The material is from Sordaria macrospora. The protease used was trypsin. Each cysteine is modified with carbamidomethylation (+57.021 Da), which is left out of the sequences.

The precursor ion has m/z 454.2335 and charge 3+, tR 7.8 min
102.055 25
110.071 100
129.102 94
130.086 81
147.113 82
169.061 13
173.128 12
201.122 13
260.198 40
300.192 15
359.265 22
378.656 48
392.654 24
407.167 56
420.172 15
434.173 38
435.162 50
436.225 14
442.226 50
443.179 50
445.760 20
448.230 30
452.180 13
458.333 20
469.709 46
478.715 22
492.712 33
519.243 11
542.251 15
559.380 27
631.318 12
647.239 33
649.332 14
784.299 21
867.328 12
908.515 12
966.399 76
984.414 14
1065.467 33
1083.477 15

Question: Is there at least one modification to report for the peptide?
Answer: Negative.

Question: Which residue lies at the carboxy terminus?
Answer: Lysine, K.

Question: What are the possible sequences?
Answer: EGEHPDHTVVIK - firm

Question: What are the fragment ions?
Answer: 147.113 = y1; 260.198 = y2; 359.265 = y3; 458.333 = y4; 559.380 = y5; 908.515 = y8; 452.180 = b8²⁺; 129.102 = y1-H2O; 130.086 = y1-NH3; 445.760 = y8-H2O²⁺; 169.061 = b2-H2O; 435.162 = b4-H2O; 647.239 = b6-H2O; 784.299 = b7-H2O; 392.654 = b7-H2O²⁺; 443.179 = b8-H2O²⁺; 984.414 = b9-H2O; 492.712 = b9-H2O²⁺; 1083.477 = b10-H2O; 542.251 = b10-H2O²⁺; 102.055 = a1; 448.230 = prec-H2O³⁺; 173.128 = internal-TV-CO; 201.122 = internal-TV; 300.192 = internal-TVV; 649.332 = internal-PDHTVV; 110.071 = imm. H

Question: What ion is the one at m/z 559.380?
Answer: The identity of the m/z 559.380 peak is y5: the last 5 residues (TVVIK), charge 1+.